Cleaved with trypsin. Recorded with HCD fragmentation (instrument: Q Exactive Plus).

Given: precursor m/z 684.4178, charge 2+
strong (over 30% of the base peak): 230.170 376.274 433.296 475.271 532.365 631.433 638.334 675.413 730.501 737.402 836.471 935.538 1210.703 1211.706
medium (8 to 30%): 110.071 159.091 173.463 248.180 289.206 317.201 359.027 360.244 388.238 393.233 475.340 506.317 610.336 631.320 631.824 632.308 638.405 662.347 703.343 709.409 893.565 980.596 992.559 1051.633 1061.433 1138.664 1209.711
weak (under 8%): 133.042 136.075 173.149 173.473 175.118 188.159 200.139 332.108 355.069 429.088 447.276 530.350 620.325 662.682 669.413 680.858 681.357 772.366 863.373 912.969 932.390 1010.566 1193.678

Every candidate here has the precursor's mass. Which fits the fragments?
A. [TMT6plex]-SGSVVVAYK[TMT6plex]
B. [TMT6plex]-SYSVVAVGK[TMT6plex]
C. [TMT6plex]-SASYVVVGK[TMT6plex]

It is C, [TMT6plex]-SASYVVVGK[TMT6plex].

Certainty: almost certain
Fragment assignments:
intact tag: 230.170
b5: 737.402
b6: 836.471
y2: 433.296
y4: 631.433
b4: 638.334
y3: 532.365
b7: 935.538
y1: 376.274
y5: 730.501
b3: 475.271
precursor-H2O^2: 675.413
b2: 388.238
y7: 980.596
b1: 317.201
y6: 893.565
y8: 1051.633
a4: 610.336
b8: 992.559
a5: 709.409
a2: 360.244
a1: 289.206
b4-H2O: 620.325
Y immonium: 136.075
a3: 447.276